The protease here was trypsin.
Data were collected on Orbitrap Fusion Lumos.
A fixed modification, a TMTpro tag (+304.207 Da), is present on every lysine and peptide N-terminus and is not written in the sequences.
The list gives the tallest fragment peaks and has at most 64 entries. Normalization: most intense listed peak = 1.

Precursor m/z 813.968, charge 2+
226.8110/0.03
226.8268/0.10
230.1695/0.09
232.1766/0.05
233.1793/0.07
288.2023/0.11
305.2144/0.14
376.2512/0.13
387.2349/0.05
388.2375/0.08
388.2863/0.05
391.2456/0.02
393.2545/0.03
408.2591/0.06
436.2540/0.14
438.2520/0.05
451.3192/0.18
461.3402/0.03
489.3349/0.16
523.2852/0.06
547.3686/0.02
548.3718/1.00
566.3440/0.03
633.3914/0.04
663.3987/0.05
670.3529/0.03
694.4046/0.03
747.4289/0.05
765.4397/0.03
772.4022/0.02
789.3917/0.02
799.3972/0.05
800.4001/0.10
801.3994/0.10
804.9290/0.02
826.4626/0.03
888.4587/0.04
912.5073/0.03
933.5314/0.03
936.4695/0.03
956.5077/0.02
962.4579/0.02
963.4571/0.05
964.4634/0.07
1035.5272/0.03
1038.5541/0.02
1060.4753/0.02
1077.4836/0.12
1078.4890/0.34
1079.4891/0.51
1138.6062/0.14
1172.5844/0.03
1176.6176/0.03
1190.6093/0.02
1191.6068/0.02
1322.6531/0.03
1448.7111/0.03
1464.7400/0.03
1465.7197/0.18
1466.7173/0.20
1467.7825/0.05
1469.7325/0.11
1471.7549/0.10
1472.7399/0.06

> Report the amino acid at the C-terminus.
It is lysine (K).

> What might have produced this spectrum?
* ALPEFAQDK (high)

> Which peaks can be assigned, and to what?
y1 at 451.3192; y2 at 566.3440; y3 at 694.4046; y4 at 765.4397; y5 at 912.5073; y7 at 1138.6062; b1 at 376.2512; b2 at 489.3349; b6 at 933.5314; b8 at 1176.6176; y4-18 at 747.4289; a2 at 461.3402; intact tag at 305.2144
Another precursor seems to contribute: MSFEYDPK/2 at m/z 812.93, with b2 at 523.2852; y2 at 548.3718; y3 at 663.3987; b3 at 670.3529; b4 at 799.3972; y4 at 826.4626; b5 at 962.4579; b6 at 1077.4836